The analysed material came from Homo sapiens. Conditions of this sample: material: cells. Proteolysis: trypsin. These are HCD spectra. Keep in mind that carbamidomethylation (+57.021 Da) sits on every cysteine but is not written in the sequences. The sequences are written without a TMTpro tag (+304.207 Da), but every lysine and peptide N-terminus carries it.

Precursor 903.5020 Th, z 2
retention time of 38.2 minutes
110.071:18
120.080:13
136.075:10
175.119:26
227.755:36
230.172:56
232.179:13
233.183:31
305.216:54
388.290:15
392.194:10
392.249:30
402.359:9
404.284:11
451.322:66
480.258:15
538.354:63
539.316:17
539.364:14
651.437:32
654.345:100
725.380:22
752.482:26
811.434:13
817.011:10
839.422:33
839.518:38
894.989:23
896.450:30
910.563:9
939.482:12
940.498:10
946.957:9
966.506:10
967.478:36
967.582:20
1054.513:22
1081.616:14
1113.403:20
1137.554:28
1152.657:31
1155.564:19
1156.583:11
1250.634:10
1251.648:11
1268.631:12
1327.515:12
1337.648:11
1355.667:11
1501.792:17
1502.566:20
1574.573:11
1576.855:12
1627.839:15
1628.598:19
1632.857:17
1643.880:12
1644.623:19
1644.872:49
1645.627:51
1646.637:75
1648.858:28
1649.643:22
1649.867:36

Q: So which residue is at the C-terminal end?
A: K (lysine).

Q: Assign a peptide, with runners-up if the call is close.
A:
1) SFDANGASTLSK (secure)

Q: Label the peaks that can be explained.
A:
m/z 654.345: b3
m/z 451.322: y1
m/z 538.354: y2
m/z 305.216: intact tag
m/z 839.518: y5
m/z 967.478: b7
m/z 839.422: b5
m/z 651.437: y3
m/z 1152.657: y9
m/z 392.249: b1
m/z 896.450: b6
m/z 1137.554: b9-18
m/z 752.482: y4
m/z 894.989: precursor-17^2
m/z 1054.513: b8
m/z 725.380: b4
m/z 967.582: y7
m/z 1155.564: b9
m/z 539.316: b2
m/z 1081.616: y8
m/z 120.080: imm. F
m/z 811.434: a5
m/z 939.482: a7
m/z 1268.631: b10
m/z 1355.667: b11
m/z 1250.634: b10-18
m/z 910.563: y6

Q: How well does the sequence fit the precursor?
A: Error +4.3 ppm vs. calculated m/z 903.4981.

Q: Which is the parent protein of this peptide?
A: WW domain-containing adapter protein with coiled-coil (WAC, Q9BTA9), residues 279 to 290.